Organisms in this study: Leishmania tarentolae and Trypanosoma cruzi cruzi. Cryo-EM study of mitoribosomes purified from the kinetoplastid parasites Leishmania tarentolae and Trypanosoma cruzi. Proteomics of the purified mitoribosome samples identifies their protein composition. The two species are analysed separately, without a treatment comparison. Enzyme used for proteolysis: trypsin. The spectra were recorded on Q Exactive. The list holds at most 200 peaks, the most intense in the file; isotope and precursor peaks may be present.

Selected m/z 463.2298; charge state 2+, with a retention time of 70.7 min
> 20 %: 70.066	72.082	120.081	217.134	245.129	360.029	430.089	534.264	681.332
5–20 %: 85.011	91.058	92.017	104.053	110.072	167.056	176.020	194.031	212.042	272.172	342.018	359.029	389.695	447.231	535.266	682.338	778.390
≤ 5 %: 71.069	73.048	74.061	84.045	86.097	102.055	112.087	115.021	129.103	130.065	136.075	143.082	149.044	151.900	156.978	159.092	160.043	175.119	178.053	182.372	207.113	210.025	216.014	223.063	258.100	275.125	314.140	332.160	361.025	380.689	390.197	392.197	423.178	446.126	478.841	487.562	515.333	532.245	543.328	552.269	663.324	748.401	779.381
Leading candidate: FPFSANSR [almost certain]
Precursor error: -0.3 ppm
Backbone bonds with an ion: 5 of 7
Protein match: Dihydrolipoyl dehydrogenase (LtaPh_3235200, A0A640KRD1)
Precursor neutral mass: 924.445 Da
Residues the ladder does not order: A5-S7
Matched peaks: y1 at 175.12; y4 at 447.23; y5 at 534.26; y6 at 681.33; y7 at 778.39; y7^2 at 389.70; b2 at 245.13; b3 at 392.20; y6-H2O at 663.32; y7-H2O^2 at 380.69; a2 at 217.13; int(PFS) at 332.16; immonium P at 70.07; immonium R-NH3 at 112.09; immonium F at 120.08; immonium P 13C at 71.07; y7^2 13C at 390.20; y5 13C at 535.27; y6 13C at 682.34